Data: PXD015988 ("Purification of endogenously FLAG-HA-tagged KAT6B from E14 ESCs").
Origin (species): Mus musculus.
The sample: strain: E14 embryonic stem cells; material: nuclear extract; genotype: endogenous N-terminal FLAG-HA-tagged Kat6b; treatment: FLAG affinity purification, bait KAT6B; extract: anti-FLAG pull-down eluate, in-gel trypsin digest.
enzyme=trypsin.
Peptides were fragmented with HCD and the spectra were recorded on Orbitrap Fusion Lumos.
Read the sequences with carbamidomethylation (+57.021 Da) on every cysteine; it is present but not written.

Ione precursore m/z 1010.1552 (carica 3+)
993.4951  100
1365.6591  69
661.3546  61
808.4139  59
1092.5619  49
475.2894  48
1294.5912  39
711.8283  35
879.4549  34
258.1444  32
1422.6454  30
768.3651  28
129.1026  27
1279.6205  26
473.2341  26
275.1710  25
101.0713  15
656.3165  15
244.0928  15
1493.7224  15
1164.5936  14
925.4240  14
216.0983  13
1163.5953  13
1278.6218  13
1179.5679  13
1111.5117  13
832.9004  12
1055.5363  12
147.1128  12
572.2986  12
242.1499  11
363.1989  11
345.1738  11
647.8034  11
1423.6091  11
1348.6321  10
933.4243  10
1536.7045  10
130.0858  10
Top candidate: SGLSQVNQHDIDQLQSDAVNAFGESLQK 0.99
Precursor mass error: -3.2 ppm | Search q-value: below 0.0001 | Protein's organism: Mus musculus | Order not shown by the fragments: S1-L3, N7-I11, G23-E24, S25-L26
Explained peaks:
993.4951  100 "y9"
1365.6591  69 "y13"
661.3546  61 "y6"
808.4139  59 "y7"
1092.5619  49 "y10"
475.2894  48 "y4"
1294.5912  39 "b12"
711.8283  35 "b13 2+"
879.4549  34 "y8"
258.1444  32 "b3"
1422.6454  30 "b13"
768.3651  28 "b14 2+"
129.1026  27 "y1-H2O"
1279.6205  26 "unassigned"
473.2341  26 "b5"
275.1710  25 "y2"
101.0713  15 "Imm-Q"
656.3165  15 "unassigned"
244.0928  15 "internal DQ"
1493.7224  15 "y14"
1164.5936  14 "y11 M+1"
925.4240  14 "unassigned"
216.0983  13 "internal SQ"
1163.5953  13 "y11"
1278.6218  13 "y12"
1179.5679  13 "b11"
1111.5117  13 "unassigned"
832.9004  12 "unassigned"
1055.5363  12 "unassigned"
147.1128  12 "y1"
572.2986  12 "b6"
242.1499  11 "internal QL"
363.1989  11 "unassigned"
345.1738  11 "b4"
647.8034  11 "b12 2+"
1423.6091  11 "unassigned"
1348.6321  10 "y13-NH3"
933.4243  10 "b17 2+"
1536.7045  10 "unassigned"
130.0858  10 "y1-NH3"